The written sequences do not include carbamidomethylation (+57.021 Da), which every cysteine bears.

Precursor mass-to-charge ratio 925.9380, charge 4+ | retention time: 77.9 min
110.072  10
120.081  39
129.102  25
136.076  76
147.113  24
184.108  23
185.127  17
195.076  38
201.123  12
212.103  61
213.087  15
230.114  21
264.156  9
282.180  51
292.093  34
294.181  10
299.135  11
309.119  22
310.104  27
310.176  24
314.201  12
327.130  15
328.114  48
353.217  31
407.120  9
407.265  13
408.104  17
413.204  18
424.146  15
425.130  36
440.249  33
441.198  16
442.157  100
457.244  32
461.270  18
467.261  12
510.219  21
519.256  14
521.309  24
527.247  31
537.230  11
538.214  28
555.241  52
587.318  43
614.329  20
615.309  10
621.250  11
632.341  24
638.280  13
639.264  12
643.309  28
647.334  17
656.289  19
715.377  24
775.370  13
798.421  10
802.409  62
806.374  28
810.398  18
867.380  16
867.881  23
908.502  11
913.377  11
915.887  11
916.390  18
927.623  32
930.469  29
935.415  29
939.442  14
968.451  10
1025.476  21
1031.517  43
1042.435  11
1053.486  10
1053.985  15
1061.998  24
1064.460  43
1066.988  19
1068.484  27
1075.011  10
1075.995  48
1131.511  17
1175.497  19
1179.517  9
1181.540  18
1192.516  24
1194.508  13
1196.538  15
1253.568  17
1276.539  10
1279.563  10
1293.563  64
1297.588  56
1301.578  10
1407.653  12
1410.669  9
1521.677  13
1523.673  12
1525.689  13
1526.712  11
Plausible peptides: {"IDQEELNKTKPIWTRN[+0.9840]PDDITQEEYGEFYK": 0.45, "IDQEELNKTKPIWTRNPDDITQEEYGEFYK with an M+1 precursor": 0.30, "IDQEELN[+0.9840]KTKPIWTRNPDDITQEEYGEFYK": 0.10}
From protein: Heat shock protein HSP 90-beta (HSP90AB1, P08238)
Protein positions: 277-306
Neutral mass: 3699.723 Da
Explained peaks (top candidate):
y1 147.113
y2 310.176
y3 457.244
y5 643.309
y6 806.374
y7 935.415
y8 1064.460
y9 1192.516
y10 1293.563
y12 1521.677
y14²⁺ 867.380
b13²⁺ 798.421
y1-H2O 129.102
y9-NH3 1175.497
y10-NH3 1276.539
y10-H2O²⁺ 638.280
y15-H2O²⁺ 915.887
y15-NH3²⁺ 916.390
a2 201.123
internal N[+0.9840]PD 328.114
internal PDDI 441.198
imm(F) 120.081
imm(Y) 136.076
y14²⁺+i 867.881

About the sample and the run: Sampled organism(s): Homo sapiens. Experimental condition: strain: SH-SY5Y; material: cells; genotype: tetracycline-inducible TrkA expression, induced; treatment: NGF, unstimulated control (SILAC mix); method: Q Exactive, triple SILAC labelling; extract: whole proteome, fractionated; silac time points: 0, 24, 48 h; fraction: F4. Fragmented by HCD.